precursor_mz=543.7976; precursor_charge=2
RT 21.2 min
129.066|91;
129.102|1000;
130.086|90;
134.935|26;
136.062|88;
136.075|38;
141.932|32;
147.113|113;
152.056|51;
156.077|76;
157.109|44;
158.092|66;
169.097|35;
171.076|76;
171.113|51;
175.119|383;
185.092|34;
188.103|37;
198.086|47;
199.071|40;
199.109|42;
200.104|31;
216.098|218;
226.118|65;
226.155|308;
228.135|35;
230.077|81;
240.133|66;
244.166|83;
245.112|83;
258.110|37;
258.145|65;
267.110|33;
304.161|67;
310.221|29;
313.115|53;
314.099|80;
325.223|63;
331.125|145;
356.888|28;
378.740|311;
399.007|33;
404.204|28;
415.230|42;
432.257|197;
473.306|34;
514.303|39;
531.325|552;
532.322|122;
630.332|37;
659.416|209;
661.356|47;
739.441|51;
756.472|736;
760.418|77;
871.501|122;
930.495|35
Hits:
1) TNDPKVKER, 99%
Mods: none; Molecular formula: C45H79N15O16; Precursor error: -2.1 ppm; Bond coverage: 7 of 8; Observed mass: 1085.581 Da; Order not shown by the fragments: T1-N2
Annotation:
129.066|91 "unknown";
129.102|1000 "unknown";
130.086|90 "unknown";
134.935|26 "unknown";
136.062|88 "unknown";
136.075|38 "unknown";
141.932|32 "unknown";
147.113|113 "unknown";
152.056|51 "unknown";
156.077|76 "unknown";
157.109|44 "y1-H2O";
158.092|66 "y1-NH3";
169.097|35 "unknown";
171.076|76 "unknown";
171.113|51 "unknown";
175.119|383 "y1";
185.092|34 "unknown";
188.103|37 "a2";
198.086|47 "b2-H2O";
199.071|40 "b2-NH3";
199.109|42 "unknown";
200.104|31 "unknown";
216.098|218 "b2";
226.118|65 "unknown";
226.155|308 "int. PK";
228.135|35 "unknown";
230.077|81 "int. ND";
240.133|66 "int. KE-H2O";
244.166|83 "unknown";
245.112|83 "unknown";
258.110|37 "unknown";
258.145|65 "int. KE";
267.110|33 "unknown";
304.161|67 "y2";
310.221|29 "unknown";
313.115|53 "b3-H2O";
314.099|80 "b3-NH3";
325.223|63 "int. PKV";
331.125|145 "b3";
356.888|28 "unknown";
378.740|311 "y6^2";
399.007|33 "unknown";
404.204|28 "unknown";
415.230|42 "y3-NH3";
432.257|197 "y3";
473.306|34 "unknown";
514.303|39 "y4-NH3";
531.325|552 "y4";
532.322|122 "unknown";
630.332|37 "unknown";
659.416|209 "y5";
661.356|47 "unknown";
739.441|51 "y6-NH3";
756.472|736 "y6";
760.418|77 "unknown";
871.501|122 "y7";
930.495|35 "unknown"

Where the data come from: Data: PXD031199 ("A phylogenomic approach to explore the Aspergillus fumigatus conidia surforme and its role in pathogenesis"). Sample conditions: material: conidial surface peptides (trypsin shaving); medium: potato dextrose agar. Proteolysis: trypsin. Which instrument? Q Exactive HF.